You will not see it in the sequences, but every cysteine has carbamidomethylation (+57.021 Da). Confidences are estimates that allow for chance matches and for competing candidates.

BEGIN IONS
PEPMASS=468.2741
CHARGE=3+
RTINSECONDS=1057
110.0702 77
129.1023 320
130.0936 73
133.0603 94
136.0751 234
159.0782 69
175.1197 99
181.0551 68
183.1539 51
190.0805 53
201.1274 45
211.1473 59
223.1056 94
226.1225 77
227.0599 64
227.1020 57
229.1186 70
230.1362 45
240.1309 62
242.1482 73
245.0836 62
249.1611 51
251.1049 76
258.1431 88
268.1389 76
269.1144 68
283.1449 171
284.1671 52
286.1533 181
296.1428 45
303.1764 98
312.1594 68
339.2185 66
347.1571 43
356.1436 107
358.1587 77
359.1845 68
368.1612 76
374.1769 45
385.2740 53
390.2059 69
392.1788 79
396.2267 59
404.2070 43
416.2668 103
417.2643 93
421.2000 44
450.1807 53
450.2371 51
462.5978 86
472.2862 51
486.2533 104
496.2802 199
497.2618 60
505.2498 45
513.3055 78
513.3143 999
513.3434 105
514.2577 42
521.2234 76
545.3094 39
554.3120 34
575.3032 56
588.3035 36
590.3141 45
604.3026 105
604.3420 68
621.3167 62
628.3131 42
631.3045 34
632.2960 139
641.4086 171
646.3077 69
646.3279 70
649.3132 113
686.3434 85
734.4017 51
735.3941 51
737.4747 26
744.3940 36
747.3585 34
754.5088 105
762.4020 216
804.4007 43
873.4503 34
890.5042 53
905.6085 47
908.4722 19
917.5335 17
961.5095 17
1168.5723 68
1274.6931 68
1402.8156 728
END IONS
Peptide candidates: {"KEDLYLKPIQR": "99%"}
PTMs: none
Chemical formula: C64H107N17O18
Mass error: +1.8 ppm
Bond coverage: 9 of 10
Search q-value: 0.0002
Taxon: Mus musculus
Fragment annotation: immonium Y 136.0751 | y1+ 175.1197 | b2-H2O+ 240.1309 | b2+ 258.1431 | y2-NH3+ 286.1533 | y2+ 303.1764 | b3-NH3+ 356.1436 | internal-EDL 358.1587 | internal-DLY 392.1788 | y3+ 416.2668 | parent-NH3+++ 462.5978 | b4+ 486.2533 | y4-NH3+ 496.2802 | y4+ 513.3143 | internal-EDLY 521.2234 | b5-H2O+ 631.3045 | b5-NH3+ 632.2960 | y5+ 641.4086 | b5+ 649.3132 | y6-NH3+ 737.4747 | b6-H2O+ 744.3940 | b6+ 762.4020 | b7+ 890.5042 | y10+ 1274.6931

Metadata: The material is from Mus musculus. Experimental condition: strain: C57BL/6J; material: periodontal ligament, distal side (tension); treatment: orthodontic tooth movement (Ni-Ti coil spring, 25 gf); time: 14 days. The protein sample was treated with trypsin for digestion. The mass spectrometer was TripleTOF 5600.